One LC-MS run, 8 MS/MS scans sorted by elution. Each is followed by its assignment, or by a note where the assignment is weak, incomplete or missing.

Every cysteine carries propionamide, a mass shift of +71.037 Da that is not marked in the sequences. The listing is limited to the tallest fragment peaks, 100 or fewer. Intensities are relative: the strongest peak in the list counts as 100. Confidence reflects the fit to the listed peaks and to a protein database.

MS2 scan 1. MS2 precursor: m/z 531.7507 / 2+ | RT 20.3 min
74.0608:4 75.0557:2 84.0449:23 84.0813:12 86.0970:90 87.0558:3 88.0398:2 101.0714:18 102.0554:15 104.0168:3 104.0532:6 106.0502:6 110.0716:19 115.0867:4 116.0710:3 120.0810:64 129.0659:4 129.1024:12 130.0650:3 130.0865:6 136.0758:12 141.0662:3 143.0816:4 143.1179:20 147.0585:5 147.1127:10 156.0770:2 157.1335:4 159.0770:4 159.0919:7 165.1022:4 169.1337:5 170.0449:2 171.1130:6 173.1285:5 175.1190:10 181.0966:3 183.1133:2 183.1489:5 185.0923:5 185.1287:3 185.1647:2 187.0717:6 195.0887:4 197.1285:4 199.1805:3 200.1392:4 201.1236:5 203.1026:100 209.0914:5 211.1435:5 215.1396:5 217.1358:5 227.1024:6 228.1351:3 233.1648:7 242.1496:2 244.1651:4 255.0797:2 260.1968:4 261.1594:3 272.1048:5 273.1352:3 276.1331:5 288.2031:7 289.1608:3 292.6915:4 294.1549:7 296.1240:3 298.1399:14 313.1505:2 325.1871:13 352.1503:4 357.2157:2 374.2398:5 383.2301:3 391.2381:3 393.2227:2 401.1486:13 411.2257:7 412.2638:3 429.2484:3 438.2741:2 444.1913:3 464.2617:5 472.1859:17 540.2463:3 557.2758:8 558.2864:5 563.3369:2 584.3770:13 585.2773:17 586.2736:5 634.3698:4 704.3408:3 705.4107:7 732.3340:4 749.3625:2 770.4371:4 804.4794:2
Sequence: CPEALFQPS [50%]; alternatively CPEAIFQPS [50%]
I/L variants: identical fragment masses.
Identified fragments (top candidate):
| m/z | ion |
|---|---|
| 84.0449 | imm(E-H2O) |
| 86.0970 | imm(L/I) |
| 88.0398 | y1-H2O |
| 101.0714 | imm(Q) |
| 102.0554 | imm(E) |
| 106.0502 | y1 |
| 120.0810 | imm(F) |
| 147.0585 | a1 |
| 157.1335 | internal-AL-CO |
| 185.0923 | y2-H2O |
| 185.1287 | internal-AL |
| 203.1026 | y2 |
| 209.0914 | internal-PE-H2O |
| 227.1024 | internal-PE |
| 233.1648 | internal-LF-CO |
| 261.1594 | internal-LF |
| 272.1048 | b2 |
| 276.1331 | internal-FQ |
| 298.1399 | internal-PEA |
| 313.1505 | y3-H2O |
| 401.1486 | b3 |
| 411.2257 | internal-PEAL |
| 444.1913 | a4 |
| 472.1859 | b4 |
| 557.2758 | a5 |
| 585.2773 | b5 |
| 704.3408 | a6 |
| 732.3340 | b6 |

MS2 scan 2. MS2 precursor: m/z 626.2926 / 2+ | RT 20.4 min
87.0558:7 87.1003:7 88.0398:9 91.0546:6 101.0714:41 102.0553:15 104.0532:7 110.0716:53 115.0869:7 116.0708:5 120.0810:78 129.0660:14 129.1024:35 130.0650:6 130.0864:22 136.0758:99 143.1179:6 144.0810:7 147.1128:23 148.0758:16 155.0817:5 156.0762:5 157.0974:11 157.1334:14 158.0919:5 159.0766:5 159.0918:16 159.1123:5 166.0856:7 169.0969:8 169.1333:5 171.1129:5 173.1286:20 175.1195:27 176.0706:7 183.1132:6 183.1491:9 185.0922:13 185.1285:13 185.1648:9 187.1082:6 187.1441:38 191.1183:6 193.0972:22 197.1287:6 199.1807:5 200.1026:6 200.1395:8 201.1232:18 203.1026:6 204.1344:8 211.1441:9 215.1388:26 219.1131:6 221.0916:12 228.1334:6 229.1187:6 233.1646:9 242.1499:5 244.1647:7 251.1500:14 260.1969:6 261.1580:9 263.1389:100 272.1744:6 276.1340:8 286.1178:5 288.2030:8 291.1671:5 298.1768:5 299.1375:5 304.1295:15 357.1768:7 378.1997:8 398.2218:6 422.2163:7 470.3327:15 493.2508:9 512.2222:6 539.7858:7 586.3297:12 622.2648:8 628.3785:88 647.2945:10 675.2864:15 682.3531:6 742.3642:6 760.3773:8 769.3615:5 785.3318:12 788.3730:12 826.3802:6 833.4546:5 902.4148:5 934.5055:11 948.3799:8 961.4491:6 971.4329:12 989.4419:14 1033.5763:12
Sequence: YGGPYHIGGSPF [99%]
Identified fragments:
| m/z | ion |
|---|---|
| 110.0716 | imm(H) |
| 120.0810 | imm(F) |
| 136.0758 | imm(Y) |
| 148.0758 | y1-H2O |
| 166.0856 | y1 |
| 193.0972 | a2 |
| 221.0916 | b2 |
| 228.1334 | internal-IGG |
| 263.1389 | y2 |
| 647.2945 | a6 |
| 675.2864 | b6 |
| 760.3773 | a7 |
| 788.3730 | b7 |
| 902.4148 | b9 |
| 961.4491 | a10 |
| 971.4329 | b10-H2O |
| 989.4419 | b10 |

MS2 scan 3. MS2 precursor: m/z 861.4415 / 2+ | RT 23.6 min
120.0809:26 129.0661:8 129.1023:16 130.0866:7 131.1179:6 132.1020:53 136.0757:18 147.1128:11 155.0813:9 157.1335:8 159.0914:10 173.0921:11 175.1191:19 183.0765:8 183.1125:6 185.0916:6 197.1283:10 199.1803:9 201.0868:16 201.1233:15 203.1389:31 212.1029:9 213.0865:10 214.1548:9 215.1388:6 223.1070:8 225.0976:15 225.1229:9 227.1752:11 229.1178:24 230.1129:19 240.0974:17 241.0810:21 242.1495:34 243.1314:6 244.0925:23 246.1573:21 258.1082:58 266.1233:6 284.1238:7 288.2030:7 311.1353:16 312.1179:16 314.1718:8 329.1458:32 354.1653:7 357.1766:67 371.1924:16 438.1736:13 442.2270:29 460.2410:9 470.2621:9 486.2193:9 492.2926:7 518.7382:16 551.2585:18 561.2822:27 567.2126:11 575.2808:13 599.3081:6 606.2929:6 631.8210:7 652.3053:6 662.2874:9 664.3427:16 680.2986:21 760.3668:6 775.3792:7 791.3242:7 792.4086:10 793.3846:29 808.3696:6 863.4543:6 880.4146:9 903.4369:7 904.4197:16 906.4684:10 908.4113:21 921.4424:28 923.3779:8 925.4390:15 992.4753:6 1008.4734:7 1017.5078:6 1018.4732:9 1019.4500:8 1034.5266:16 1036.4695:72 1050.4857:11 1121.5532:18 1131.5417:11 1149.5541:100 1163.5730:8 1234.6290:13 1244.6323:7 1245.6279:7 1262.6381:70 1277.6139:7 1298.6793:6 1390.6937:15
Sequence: IDQLEGDHQLIQEAL [95%]
Identified fragments:
| m/z | ion |
|---|---|
| 132.1020 | y1 |
| 201.1233 | a2 |
| 203.1389 | y2 |
| 229.1178 | b2 |
| 311.1353 | internal-QEA-H2O |
| 314.1718 | y3-H2O |
| 329.1458 | internal-QEA |
| 357.1766 | b3 |
| 371.1924 | internal-QLE |
| 438.1736 | internal-GDHQ |
| 442.2270 | y4-H2O |
| 460.2410 | y4 |
| 470.2621 | b4 |
| 486.2193 | internal-DQLE |
| 492.2926 | internal-HQLI |
| 518.7382 | b9^2+ |
| 575.2808 | b10^2+ |
| 599.3081 | b5 |
| 631.8210 | b11^2+ |
| 760.3668 | b13^2+ |
| 880.4146 | a8 |
| 908.4113 | b8 |
| 1008.4734 | a9 |
| 1019.4500 | b9-NH3 |
| 1036.4695 | b9 |
| 1121.5532 | a10 |
| 1131.5417 | b10-H2O |
| 1149.5541 | b10 |
| 1244.6323 | b11-H2O |
| 1245.6279 | b11-H2O isotope |
| 1262.6381 | b11 |
| 1390.6937 | b12 |

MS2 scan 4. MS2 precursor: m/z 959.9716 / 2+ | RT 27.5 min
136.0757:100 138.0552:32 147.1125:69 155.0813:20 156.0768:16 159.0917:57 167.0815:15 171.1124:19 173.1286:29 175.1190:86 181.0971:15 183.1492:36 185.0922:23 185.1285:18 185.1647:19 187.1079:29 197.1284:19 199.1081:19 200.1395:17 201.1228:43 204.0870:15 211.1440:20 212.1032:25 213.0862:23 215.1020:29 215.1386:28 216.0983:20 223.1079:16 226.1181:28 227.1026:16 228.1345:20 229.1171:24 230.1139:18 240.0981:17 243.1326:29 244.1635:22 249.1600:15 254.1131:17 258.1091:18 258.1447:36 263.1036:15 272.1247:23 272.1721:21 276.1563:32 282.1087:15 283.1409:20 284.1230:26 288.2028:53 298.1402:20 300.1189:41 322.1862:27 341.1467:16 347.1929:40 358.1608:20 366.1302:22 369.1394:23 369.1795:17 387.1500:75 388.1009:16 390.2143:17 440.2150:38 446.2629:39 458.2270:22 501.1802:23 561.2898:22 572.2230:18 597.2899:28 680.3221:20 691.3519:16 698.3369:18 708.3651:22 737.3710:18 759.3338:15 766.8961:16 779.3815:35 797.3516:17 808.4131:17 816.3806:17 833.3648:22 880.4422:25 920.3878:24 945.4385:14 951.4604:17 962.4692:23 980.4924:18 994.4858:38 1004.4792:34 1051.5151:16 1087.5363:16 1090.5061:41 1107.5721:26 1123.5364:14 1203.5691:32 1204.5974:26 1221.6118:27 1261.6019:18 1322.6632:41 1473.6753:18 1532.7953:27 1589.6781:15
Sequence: (+27.99)-KDDPLTNLNTAFDVAEK [90%]
Identified fragments:
| m/z | ion |
|---|---|
| 147.1125 | y1 |
| 254.1131 | b2-H2O |
| 258.1447 | y2-H2O |
| 272.1247 | b2 |
| 276.1563 | y2 |
| 347.1929 | y3 |
| 369.1394 | b3-H2O |
| 387.1500 | b3 |
| 446.2629 | y4 |
| 561.2898 | y5 |
| 597.2899 | b5 |
| 680.3221 | b6-H2O |
| 698.3369 | b6 |
| 708.3651 | y6 |
| 766.8961 | y14^2+ |
| 880.4422 | y8 |
| 951.4604 | precursor-NH3^2+ |
| 994.4858 | y9 |
| 1107.5721 | y10 |
| 1123.5364 | b10-NH3 |
| 1204.5974 | y11-NH3 |
| 1221.6118 | y11 |
| 1322.6632 | y12 |
| 1473.6753 | b13 |
| 1532.7953 | y14 |

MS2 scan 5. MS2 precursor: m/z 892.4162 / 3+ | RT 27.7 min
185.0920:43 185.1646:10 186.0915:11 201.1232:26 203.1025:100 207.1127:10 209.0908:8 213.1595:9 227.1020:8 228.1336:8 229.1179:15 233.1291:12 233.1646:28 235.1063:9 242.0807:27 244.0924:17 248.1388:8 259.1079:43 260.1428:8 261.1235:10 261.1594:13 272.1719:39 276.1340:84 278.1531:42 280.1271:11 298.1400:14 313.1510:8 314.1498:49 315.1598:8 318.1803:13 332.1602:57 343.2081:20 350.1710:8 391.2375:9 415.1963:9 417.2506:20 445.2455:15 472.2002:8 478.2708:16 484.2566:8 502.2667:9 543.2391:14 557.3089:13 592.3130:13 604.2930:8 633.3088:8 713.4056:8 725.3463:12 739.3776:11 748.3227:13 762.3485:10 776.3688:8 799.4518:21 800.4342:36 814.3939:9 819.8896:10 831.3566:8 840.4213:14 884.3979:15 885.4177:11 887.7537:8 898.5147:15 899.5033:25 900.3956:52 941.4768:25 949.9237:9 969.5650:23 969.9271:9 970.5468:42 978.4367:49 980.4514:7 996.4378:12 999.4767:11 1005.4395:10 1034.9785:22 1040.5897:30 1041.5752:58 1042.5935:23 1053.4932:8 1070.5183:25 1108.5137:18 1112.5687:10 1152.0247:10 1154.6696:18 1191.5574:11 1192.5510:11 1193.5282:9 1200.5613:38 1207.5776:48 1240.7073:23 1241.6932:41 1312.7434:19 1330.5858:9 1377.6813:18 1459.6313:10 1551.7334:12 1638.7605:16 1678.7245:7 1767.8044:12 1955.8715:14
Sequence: FQPSFLGMESCGIHETTFNSIMK [99%]
Identified fragments:
| m/z | ion |
|---|---|
| 248.1388 | a2 |
| 259.1079 | b2-NH3 |
| 260.1428 | y2-H2O |
| 261.1235 | y2-NH3 |
| 276.1340 | b2 |
| 278.1531 | y2 |
| 313.1510 | internal-QPS |
| 314.1498 | internal-PSF-H2O |
| 318.1803 | internal-FLG |
| 332.1602 | internal-PSF |
| 350.1710 | internal-TTF |
| 391.2375 | y3 |
| 445.2455 | internal-PSFL |
| 478.2708 | y4 |
| 502.2667 | internal-PSFLG |
| 592.3130 | y5 |
| 604.2930 | y10^2+ |
| 633.3088 | internal-PSFLGM |
| 739.3776 | y6 |
| 776.3688 | y13^2+ |
| 819.8896 | y14^2+ |
| 840.4213 | y7 |
| 884.3979 | y15^2+ |
| 941.4768 | y8 |
| 949.9237 | y16^2+ |
| 969.9271 | y17-NH3^2+ |
| 978.4367 | y17^2+ |
| 1034.9785 | y18^2+ |
| 1053.4932 | y9-NH3 |
| 1070.5183 | y9 |
| 1108.5137 | y19^2+ |
| 1152.0247 | y20^2+ |
| 1191.5574 | y21-H2O^2+ |
| 1200.5613 | y21^2+ |
| 1207.5776 | y10 |
| 1377.6813 | y12 |
| 1551.7334 | y13 |
| 1638.7605 | y14 |
| 1767.8044 | y15 |
| 1955.8715 | y17 |

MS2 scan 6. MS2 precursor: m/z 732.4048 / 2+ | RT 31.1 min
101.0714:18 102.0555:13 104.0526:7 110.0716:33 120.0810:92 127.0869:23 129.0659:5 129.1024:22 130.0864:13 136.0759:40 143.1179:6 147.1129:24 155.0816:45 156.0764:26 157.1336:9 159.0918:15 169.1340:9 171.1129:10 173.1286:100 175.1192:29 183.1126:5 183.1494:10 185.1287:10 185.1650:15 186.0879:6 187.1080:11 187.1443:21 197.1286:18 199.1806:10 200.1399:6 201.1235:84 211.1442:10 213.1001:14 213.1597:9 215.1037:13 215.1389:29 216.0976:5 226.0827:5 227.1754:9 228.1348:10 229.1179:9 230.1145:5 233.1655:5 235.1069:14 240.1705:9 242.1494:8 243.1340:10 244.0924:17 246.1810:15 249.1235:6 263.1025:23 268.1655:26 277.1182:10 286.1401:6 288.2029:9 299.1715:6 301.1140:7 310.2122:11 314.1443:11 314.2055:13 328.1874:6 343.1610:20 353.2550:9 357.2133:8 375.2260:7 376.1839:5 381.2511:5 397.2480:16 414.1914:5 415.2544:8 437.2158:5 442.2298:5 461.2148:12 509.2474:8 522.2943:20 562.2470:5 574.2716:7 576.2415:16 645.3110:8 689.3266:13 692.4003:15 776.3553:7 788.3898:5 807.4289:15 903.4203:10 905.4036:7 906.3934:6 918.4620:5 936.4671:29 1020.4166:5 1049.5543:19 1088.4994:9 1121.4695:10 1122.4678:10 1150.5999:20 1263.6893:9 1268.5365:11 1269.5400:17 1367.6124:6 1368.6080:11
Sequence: SILTIEDGIFEVK [99%]
Identified fragments:
| m/z | ion |
|---|---|
| 102.0555 | imm(E) |
| 120.0810 | imm(F) |
| 129.1024 | y1-H2O |
| 130.0864 | y1-NH3 |
| 147.1129 | y1 |
| 173.1286 | a2 |
| 183.1126 | b2-H2O |
| 201.1235 | b2 |
| 246.1810 | y2 |
| 286.1401 | internal-DGI |
| 314.2055 | b3 |
| 357.2133 | y3-H2O |
| 375.2260 | y3 |
| 376.1839 | internal-FEV |
| 397.2480 | b4-H2O |
| 415.2544 | b4 |
| 522.2943 | y4 |
| 692.4003 | y6 |
| 807.4289 | y7 |
| 918.4620 | y8-H2O |
| 936.4671 | y8 |
| 1049.5543 | y9 |
| 1150.5999 | y10 |
| 1263.6893 | y11 |

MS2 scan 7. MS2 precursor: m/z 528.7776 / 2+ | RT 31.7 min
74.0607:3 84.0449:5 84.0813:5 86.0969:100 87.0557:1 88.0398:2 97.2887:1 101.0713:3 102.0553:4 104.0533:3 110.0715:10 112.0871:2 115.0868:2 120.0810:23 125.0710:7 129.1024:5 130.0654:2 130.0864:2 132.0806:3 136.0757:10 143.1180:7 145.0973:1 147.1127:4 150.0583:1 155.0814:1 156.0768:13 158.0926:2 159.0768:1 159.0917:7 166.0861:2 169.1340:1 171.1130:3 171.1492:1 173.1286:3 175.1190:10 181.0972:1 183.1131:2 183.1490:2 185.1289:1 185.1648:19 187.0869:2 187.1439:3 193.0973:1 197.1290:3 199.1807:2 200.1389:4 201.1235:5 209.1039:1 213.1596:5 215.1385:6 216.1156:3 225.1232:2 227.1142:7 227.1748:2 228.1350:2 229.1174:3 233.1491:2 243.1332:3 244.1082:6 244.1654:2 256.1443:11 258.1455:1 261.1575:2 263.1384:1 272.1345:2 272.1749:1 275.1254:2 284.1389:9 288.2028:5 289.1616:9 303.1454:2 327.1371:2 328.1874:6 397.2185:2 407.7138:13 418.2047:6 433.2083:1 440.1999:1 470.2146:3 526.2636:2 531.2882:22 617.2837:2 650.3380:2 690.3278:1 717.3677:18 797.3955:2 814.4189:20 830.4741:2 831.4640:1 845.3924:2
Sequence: (+27.99)-TIPWLENR [70%]; alternatively T(+27.99)IPWLENR [15%]
The fragments leave the site open.
Identified fragments (top candidate):
| m/z | ion |
|---|---|
| 74.0607 | imm(T) |
| 84.0449 | imm(E-H2O) |
| 86.0969 | imm(L/I) |
| 87.0557 | imm(N) |
| 102.0553 | a1 |
| 112.0871 | imm(R-NH3) |
| 158.0926 | y1-NH3 |
| 159.0917 | imm(W) |
| 175.1190 | y1 |
| 215.1385 | a2 |
| 225.1232 | b2-H2O |
| 243.1332 | b2 |
| 256.1443 | internal-PW-CO |
| 272.1345 | y2-NH3 |
| 284.1389 | internal-PW |
| 289.1616 | y2 |
| 407.7138 | y6^2+ |
| 418.2047 | y3 |
| 526.2636 | b4 |
| 531.2882 | y4 |
| 717.3677 | y5 |
| 797.3955 | y6-NH3 |
| 814.4189 | y6 |

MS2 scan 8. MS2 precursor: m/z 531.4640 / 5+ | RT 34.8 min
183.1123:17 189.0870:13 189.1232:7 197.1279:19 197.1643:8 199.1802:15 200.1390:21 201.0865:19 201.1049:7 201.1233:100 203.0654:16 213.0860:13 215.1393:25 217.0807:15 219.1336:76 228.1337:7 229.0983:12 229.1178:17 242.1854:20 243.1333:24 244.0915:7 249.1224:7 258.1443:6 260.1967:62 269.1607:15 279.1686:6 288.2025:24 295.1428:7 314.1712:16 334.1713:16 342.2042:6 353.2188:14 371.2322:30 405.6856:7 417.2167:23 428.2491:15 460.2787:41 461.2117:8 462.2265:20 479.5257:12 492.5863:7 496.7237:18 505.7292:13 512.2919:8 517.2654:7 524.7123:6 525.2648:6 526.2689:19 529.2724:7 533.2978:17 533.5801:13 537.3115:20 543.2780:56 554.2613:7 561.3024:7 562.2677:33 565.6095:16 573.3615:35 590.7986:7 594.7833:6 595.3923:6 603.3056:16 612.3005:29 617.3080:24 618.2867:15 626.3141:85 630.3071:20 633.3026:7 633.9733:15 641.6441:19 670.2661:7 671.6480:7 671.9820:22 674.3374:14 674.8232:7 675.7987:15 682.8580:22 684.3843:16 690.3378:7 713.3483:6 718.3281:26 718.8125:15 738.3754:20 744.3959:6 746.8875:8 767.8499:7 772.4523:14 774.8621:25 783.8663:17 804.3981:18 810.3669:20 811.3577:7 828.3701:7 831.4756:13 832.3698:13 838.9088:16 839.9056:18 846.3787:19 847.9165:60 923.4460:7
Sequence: KLEGDSTDLSDQIAELQAQIAELK with a calcium ion in place of two protons (+37.947 Da) (unlocalised) [90%]
Identified fragments:
| m/z | ion |
|---|---|
| 242.1854 | b2 |
| 260.1967 | y2 |
| 314.1712 | internal-IAE |
| 342.2042 | y6-H2O^2+ |
| 353.2188 | b3-H2O |
| 371.2322 | b3 |
| 428.2491 | b4 |
| 460.2787 | y4 |
| 525.2648 | b5-H2O |
| 543.2780 | b5 |
| 573.3615 | y5 |
| 590.7986 | y10^2+ |
| 612.3005 | b6-H2O |
| 617.3080 | y11-H2O^2+ |
| 626.3141 | y11^2+ |
| 630.3071 | b6 |
| 674.3374 | y12-NH3^2+ |
| 682.8580 | y12^2+ |
| 684.3843 | y6-NH3 |
| 713.3483 | b7-H2O |
| 738.3754 | y13-NH3^2+ |
| 746.8875 | y13^2+ |
| 772.4523 | y7 |
| 804.3981 | y14^2+ |
| 828.3701 | b8-H2O |
| 838.9088 | y15-H2O^2+ |
| 846.3787 | b8 |
| 847.9165 | y15^2+ |

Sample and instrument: Origin (species): Homo sapiens. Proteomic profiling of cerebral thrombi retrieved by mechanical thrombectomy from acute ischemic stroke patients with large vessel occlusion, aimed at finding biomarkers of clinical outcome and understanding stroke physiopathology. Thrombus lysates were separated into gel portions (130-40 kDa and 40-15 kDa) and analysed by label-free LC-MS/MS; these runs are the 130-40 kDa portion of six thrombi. Recorded for this sample: material: cerebral thrombus; clinical group: acute ischemic stroke with large vessel occlusion; treatment: mechanical thrombectomy; extract: gel portion 130-40 kDa, in-gel tryptic digest. Proteins were digested with trypsin. Which instrument and fragmentation? Q Exactive and HCD.